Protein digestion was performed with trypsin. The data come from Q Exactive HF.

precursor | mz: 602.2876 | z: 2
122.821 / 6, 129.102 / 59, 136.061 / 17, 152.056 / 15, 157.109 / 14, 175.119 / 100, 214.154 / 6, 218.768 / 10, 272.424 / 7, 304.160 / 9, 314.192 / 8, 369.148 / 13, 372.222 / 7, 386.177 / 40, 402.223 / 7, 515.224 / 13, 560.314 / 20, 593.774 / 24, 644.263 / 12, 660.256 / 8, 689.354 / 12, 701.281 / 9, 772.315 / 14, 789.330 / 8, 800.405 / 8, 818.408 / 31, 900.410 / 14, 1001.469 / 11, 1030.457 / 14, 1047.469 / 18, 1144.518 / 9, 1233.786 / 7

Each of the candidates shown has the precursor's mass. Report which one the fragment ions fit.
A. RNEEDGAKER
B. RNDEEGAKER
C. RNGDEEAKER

B = RNDEEGAKER. Per candidate, the matched b and y ions number 9 for A, 12 for B and 7 for C.

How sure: 0.99
Assigned peaks:
  157.109 y1-H2O
  175.119 y1
  304.160 y2
  369.148 b3-NH3
  386.177 b3
  515.224 b4
  560.314 y5
  593.774 p-NH3^2+
  644.263 b5
  689.354 y6
  701.281 b6
  772.315 b7
  818.408 y7
  900.410 b8
  1030.457 y9-NH3
  1047.469 y9